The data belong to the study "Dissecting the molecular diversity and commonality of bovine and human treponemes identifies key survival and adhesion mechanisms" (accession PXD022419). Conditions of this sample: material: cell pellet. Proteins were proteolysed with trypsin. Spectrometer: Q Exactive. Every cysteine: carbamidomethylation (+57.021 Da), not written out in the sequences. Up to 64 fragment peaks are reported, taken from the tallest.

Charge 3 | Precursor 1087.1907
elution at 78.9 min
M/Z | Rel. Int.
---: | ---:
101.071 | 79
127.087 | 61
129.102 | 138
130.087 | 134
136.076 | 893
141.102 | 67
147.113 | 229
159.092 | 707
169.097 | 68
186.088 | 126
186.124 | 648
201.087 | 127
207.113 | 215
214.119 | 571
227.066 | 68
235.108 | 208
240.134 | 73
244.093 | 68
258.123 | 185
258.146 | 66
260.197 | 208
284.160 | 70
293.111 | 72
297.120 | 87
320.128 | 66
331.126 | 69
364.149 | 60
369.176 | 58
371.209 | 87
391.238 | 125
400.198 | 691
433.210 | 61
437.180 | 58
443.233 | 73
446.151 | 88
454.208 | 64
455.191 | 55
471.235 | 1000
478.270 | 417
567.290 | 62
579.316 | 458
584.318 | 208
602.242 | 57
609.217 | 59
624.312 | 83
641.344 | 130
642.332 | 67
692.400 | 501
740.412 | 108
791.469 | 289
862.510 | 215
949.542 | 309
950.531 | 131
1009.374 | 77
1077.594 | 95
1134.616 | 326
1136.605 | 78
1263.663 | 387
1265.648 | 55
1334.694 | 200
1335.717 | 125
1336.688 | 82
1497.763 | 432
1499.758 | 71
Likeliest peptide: NVWAIGVDSDQYEDGIYAEGQSAVLTSMIK - confident, 99%
Cleavages seen: 20 of 29
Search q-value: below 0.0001
Identified fragments:
| m/z | ion |
|---|---|
| 471.235 | b4 |
| 136.076 | Y immonium |
| 159.092 | W immonium |
| 400.198 | b3 |
| 186.124 | a2 |
| 214.119 | b2 |
| 692.400 | y6 |
| 579.316 | y5 |
| 1497.763 | y14 |
| 478.270 | y4 |
| 1263.663 | y12 |
| 1134.616 | y11 |
| 949.542 | y9 |
| 791.469 | y7 |
| 147.113 | y1 |
| 862.510 | y8 |
| 207.113 | int YA-CO |
| 235.108 | int YA |
| 260.197 | y2 |
| 584.318 | b5 |
| 1334.694 | y13 |
| 258.123 | int WA |
| 129.102 | y1-H2O |
| 130.087 | y1-NH3 |
| 641.344 | b6 |
| 201.087 | int AE |
| 186.088 | int GQ |
| 391.238 | y3 |
| 740.412 | b7 |
| 1077.594 | y10 |
| 446.151 | int DSDQ |
| 371.209 | int WAI |
| 624.312 | b6-NH3 |
| 101.071 | Q immonium |
| 240.134 | int SAV-H2O |
| 293.111 | int YE |
| 331.126 | int SDQ |
| 244.093 | int DQ |
| 320.128 | int TSM |
| 258.146 | int SAV |
| 454.208 | b4-NH3 |
| 567.290 | b5-NH3 |
| 433.210 | int LTSM |
| 364.149 | int YAE |